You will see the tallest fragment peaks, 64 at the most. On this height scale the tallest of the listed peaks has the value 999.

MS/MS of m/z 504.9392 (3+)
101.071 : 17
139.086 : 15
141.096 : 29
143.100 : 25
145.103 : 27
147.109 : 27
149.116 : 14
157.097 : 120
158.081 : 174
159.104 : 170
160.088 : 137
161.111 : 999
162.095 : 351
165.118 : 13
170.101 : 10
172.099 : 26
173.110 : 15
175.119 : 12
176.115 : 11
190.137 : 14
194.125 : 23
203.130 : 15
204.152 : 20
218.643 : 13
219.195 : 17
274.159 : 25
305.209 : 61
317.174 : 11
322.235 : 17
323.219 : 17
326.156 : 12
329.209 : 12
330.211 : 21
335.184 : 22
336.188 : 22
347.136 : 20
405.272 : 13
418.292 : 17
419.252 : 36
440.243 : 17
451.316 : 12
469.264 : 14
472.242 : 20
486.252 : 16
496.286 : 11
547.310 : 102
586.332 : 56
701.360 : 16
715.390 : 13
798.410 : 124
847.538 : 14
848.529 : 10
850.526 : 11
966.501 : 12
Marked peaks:
m/z 101.071: imm. Q
m/z 175.119: y1
m/z 419.252: b1
m/z 547.310: b2
m/z 586.332: y5
m/z 701.360: y6
m/z 798.410: y7
m/z 966.501: y9
Leading candidate: [iTRAQ8plex]-NQPAPDSPQVR
Confidence: highly likely, 90%
Calculated mass: 1511.7999 Da | Backbone bonds with an ion: 6 of 10 | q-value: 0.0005 | Protein match: Uncharacterized protein (PHATRDRAFT_44297, B7FTL9) | Order taken from the database: P3-A4, S7-V10

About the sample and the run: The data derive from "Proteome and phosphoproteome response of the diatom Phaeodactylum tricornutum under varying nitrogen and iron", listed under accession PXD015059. The sample was obtained from Phaeodactylum tricornutum. Conditions of this sample: material: cells. Digested with trypsin. Mass spectrometer used: LTQ Orbitrap Velos.